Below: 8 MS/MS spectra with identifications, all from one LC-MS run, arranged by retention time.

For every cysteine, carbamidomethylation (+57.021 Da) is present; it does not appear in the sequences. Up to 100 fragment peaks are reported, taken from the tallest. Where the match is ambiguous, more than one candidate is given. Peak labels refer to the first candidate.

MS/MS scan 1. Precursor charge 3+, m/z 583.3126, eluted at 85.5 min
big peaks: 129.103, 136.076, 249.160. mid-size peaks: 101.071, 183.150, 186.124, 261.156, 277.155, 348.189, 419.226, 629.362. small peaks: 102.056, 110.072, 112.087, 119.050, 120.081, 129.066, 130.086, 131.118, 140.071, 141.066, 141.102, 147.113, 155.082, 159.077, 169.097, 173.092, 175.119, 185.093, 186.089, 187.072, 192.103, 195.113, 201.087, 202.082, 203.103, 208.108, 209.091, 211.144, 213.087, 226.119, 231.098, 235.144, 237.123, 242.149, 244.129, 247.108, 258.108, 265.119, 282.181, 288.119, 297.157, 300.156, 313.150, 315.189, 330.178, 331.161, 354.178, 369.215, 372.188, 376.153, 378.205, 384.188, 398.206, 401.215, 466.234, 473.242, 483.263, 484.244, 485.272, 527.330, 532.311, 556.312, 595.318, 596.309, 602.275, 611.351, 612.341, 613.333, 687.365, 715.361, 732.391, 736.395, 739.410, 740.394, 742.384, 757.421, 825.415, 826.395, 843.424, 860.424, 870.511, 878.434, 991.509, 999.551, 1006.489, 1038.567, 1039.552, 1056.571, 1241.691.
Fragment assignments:
147.113 y1 +K
261.156 y2 +N
348.189 y3 +S
419.226 y4 +A
532.311 y5 +I
629.362 y6 +P
315.189 y6^2+
757.421 y7 +Q
870.511 y8 +L
999.551 y9 +E
1056.571 y10 +G
1241.691 y12 +GK
736.395 y14^2+ +TE
277.155 b2 +IY
378.205 b3 +T
878.434 b8
991.509 b9 +L
129.103 y1-H2O
130.086 y1-NH3
244.129 y2-NH3
330.178 y3-H2O
331.161 y3-NH3
401.215 y4-H2O
611.351 y6-H2O
612.341 y6-NH3
739.410 y7-H2O
740.394 y7-NH3
1038.567 y10-H2O
1039.552 y10-NH3
860.424 b8-H2O
249.160 a2
141.066 internal AS-H2O
159.077 internal AS
183.150 internal PI-CO
186.124 internal GK
187.072 internal EG
202.082 internal SN
203.103 internal TE-CO
211.144 internal PI
213.087 internal TE-H2O
226.119 internal QP
231.098 internal TE
237.123 internal YT-CO
242.149 internal LQ
247.108 internal YT-H2O
265.119 internal YT
282.181 internal PIA
288.119 internal TEG
300.156 internal GEL
369.215 internal PIAS
372.188 internal EGKG
101.071 immonium Q
102.056 immonium E
136.076 immonium Y
Ranked matches:
  IYTEGKGELQPIASNK 99%
Source protein: Outer membrane protein A (ompA, A0ABR4RD08)
Location: 131-146

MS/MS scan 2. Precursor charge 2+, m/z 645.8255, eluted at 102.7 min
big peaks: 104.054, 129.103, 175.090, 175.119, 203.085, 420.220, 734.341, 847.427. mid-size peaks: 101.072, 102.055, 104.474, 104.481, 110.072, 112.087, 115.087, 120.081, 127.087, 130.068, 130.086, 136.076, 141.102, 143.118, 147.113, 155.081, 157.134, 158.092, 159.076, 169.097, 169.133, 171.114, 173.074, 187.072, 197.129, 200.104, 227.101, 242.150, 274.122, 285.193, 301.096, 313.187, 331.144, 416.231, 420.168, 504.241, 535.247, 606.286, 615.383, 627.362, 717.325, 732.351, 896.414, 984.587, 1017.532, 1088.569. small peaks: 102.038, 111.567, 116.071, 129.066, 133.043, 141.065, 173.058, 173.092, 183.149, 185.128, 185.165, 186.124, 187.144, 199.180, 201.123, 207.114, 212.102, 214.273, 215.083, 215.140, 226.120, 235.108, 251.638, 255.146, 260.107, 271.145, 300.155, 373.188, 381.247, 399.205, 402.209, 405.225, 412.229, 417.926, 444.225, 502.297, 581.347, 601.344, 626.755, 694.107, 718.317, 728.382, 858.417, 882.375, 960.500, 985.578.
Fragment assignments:
175.119 y1 +R
420.220 y4 +GST
535.247 y5 +D
606.286 y6 +A
734.341 y7 +Q
847.427 y8 +L
1017.532 y10 +GI
1088.569 y11 +A
203.085 b2 +MA
274.122 b3 +A
331.144 b4 +G
444.225 b5 +I
158.092 y1-NH3
402.209 y4-H2O
175.090 a2
416.231 a5
129.066 internal AG
143.118 internal GI-CO
159.076 internal AD-CO
171.114 internal GI
187.072 internal AD
200.104 internal QA
242.150 internal LQ
313.187 internal LQA
101.072 immonium Q
104.054 immonium M
112.087 immonium R-NH3
Ranked matches:
  MAAGILQADGSTR 99%
Source protein: KR domain protein (L490_2784, A0ABR4RKX7)
Location: 202-214

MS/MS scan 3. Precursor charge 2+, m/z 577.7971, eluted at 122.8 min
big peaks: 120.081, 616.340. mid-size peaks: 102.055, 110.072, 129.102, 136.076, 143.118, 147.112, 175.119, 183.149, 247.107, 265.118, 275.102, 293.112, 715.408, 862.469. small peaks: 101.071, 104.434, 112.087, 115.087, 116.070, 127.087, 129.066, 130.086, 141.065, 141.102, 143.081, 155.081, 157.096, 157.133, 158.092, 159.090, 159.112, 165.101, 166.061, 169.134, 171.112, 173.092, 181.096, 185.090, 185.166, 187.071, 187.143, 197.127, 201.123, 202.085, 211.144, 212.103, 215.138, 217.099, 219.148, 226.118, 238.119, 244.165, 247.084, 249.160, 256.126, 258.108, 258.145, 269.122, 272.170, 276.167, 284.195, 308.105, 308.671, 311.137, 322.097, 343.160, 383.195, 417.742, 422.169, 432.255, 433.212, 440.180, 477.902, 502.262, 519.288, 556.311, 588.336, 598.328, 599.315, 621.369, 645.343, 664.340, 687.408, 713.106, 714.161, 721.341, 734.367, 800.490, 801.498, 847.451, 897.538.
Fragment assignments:
175.119 y1 +R
432.255 y4 +ASV
519.288 y5 +S
616.340 y6 +P
308.671 y6^2+
715.408 y7 +V
862.469 y8 +F
293.112 b2 +EY
440.180 b3 +F
158.092 y1-NH3
502.262 y5-NH3
598.328 y6-H2O
599.315 y6-NH3
275.102 b2-H2O
422.169 b3-H2O
102.055 a1
265.118 a2
157.096 internal PS-CO
169.134 internal VP-CO
185.090 internal PS
197.127 internal VP
238.119 internal PSA-H2O
256.126 internal PSA
258.145 internal ASV
311.137 internal YF
343.160 internal PSAS
112.087 immonium R-NH3
120.081 immonium F
136.076 immonium Y
Ranked matches:
  EYFVPSASVR 99%
Source protein: Class II glutamine amidotransferase (L490_4662, A0ABR4RL81)
Location: 211-220

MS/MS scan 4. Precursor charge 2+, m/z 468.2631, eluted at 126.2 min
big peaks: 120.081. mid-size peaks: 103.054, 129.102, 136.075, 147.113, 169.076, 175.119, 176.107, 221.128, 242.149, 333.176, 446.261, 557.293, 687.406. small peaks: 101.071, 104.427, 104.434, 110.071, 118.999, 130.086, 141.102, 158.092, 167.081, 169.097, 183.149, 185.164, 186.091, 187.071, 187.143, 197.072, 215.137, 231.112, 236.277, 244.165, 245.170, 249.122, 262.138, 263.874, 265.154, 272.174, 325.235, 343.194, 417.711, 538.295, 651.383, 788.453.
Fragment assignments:
147.113 y1 +K
262.138 y2 +D
333.176 y3 +A
446.261 y4 +L
687.406 y6 +LQ
788.453 y7 +T
249.122 b2 +FT
129.102 y1-H2O
130.086 y1-NH3
557.293 y5-NH3
231.112 b2-H2O
221.128 a2
187.071 internal AD
187.143 internal TL-CO
215.137 internal TL
242.149 internal LQ
343.194 internal TLQ
101.071 immonium Q
120.081 immonium F
Ranked matches:
  FTLQLADK 99%
Source protein: D-amino acid dehydrogenase (dadA, Q7WI07)
Location: 203-210

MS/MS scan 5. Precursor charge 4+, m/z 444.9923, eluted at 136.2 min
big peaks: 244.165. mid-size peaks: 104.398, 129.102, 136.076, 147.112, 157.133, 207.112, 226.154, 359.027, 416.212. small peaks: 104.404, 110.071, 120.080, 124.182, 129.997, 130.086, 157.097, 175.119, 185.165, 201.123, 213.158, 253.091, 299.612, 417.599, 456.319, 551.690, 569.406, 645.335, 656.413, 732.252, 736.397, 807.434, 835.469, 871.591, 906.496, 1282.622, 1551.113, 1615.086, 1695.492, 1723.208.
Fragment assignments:
147.112 y1 +K
244.165 y2 +P
416.212 y4 +GD
736.397 b6
835.469 b7 +V
906.496 b8 +A
129.102 y1-H2O
130.086 y1-NH3
226.154 y2-H2O
185.165 internal IV-CO
213.158 internal IV
253.091 internal HD
110.071 immonium H
Ranked matches:
  KHDIEIVAINDLGDPK 90%
Source protein: Glyceraldehyde-3-phosphate dehydrogenase (gap, A0ABR4R983)
Location: 27-42

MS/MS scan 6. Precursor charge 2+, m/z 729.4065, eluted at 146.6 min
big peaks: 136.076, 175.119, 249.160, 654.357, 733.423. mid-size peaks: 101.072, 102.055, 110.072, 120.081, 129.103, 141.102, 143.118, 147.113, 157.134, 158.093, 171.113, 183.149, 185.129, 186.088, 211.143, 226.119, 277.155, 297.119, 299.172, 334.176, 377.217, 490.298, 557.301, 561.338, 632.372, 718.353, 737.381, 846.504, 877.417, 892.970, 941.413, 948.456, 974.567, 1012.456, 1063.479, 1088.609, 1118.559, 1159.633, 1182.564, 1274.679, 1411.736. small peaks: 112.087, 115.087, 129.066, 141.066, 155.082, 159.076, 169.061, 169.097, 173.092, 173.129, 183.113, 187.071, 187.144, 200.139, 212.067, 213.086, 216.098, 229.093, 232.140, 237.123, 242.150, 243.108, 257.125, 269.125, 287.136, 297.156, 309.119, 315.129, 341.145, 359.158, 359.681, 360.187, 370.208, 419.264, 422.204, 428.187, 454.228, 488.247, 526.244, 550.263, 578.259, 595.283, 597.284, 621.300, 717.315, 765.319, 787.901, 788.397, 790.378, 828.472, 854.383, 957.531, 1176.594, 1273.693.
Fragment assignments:
175.119 y1 +R
377.217 y3 +TT
490.298 y4 +L
561.338 y5 +A
632.372 y6 +A
733.423 y7 +T
846.504 y8 +L
974.567 y9 +Q
1088.609 y10 +N
1159.633 y11 +A
1273.693 y12 +N
185.129 b2 +IA
299.172 b3 +N
370.208 b4 +A
158.093 y1-NH3
360.187 y3-NH3
957.531 y9-NH3
595.283 b6-NH3
157.134 a2
257.125 internal ANA
428.187 internal NANQ
101.072 immonium Q
112.087 immonium R-NH3
Ranked matches:
  IANANQLTAALTTR 99%
Source protein: LPS-assembly protein LptD (lptD, Q7WG18)
Location: 551-564
Probable co-eluting peptide: YLGLASEQAFM(ox)GR [z=2] - y2 232.140, b2 277.155, b3 334.176, y4 526.244, y5 597.284, y7 854.383, y8 941.413, y9 1012.456, y11 1182.564

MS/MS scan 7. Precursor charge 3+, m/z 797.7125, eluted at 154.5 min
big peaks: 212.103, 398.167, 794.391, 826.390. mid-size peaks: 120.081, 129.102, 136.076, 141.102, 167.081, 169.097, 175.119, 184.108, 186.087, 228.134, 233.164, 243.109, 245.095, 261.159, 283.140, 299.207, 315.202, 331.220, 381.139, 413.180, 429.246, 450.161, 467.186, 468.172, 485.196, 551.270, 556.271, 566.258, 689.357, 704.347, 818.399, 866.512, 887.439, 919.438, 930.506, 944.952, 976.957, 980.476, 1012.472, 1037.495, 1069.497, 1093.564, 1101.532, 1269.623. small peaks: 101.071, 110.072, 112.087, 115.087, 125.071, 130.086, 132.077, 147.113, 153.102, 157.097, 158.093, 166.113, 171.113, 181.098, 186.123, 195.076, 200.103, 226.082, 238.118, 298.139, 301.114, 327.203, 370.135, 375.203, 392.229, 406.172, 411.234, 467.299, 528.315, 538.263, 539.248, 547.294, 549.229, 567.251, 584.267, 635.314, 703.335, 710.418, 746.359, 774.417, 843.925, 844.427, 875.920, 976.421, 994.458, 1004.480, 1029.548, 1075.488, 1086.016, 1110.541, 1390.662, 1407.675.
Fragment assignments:
175.119 y1 +R
331.220 y2 +R
166.113 y2^2+
547.294 y4 +SE
1407.675 y12
704.347 y12^2+
826.390 y14^2+ +PM(ox)
875.920 y15^2+ +V
919.438 y16^2+ +S
976.957 y17^2+ +D
1012.472 y18^2+ +A
1069.497 y19^2+ +N
157.097 b2 +GV
158.093 y1-NH3
994.458 y8-NH3
1390.662 y12-NH3
794.391 y14-CH4SO^2+
843.925 y15-CH4SO^2+
887.439 y16-CH4SO^2+
944.952 y17-CH4SO^2+
980.476 y18-CH4SO^2+
1037.495 y19-CH4SO^2+
129.102 a2
283.140 internal PNA
298.139 internal PAE
301.114 internal NAD
398.167 internal PNAD
485.196 internal PNADS
584.267 internal PNADSV
112.087 immonium R-NH3
120.081 immonium F
844.427 y15-CH4SO^2+ iso1
Ranked matches:
  GVPNADSVPM(ox)PAEVFSTESERR 99%
Source protein: Trigger factor (tig, Q7WK84)
Location: 328-349
Probable co-eluting peptide: IGGVPAPWEPGGTTTR [z=2] - b2 171.113, b3 228.134, b4 327.203, y7 689.357, y8 818.399, y9 1004.480, y10 1101.532, y12 1269.623

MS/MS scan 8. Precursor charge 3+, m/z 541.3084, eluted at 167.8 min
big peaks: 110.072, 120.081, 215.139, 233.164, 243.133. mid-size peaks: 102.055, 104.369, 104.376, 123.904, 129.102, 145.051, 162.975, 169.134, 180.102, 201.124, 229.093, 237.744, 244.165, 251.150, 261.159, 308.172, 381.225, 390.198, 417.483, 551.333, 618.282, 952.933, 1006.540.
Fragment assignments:
244.165 y2 +PK
381.225 y3 +H
551.333 y5 +GI
1006.540 y9
243.133 b2 +LE
390.198 b3 +F
129.102 y1-H2O
215.139 a2
229.093 internal NN
233.164 internal FI-CO
251.150 internal IH
261.159 internal FI
308.172 internal GIH
102.055 immonium E
110.072 immonium H
120.081 immonium F
Ranked matches:
  LEFIINNNIGIHPK 90%
Source protein: Phosphoenolpyruvate synthase (ppsA, A0ABR4RGW5)
Location: 508-521

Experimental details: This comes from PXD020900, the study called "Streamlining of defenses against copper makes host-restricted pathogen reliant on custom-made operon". Taxonomy: Bordetella bronchiseptica. Recorded for this sample: material: cells; medium: Stainer-Scholte medium. Cleavage enzyme: trypsin. Run on Q Exactive.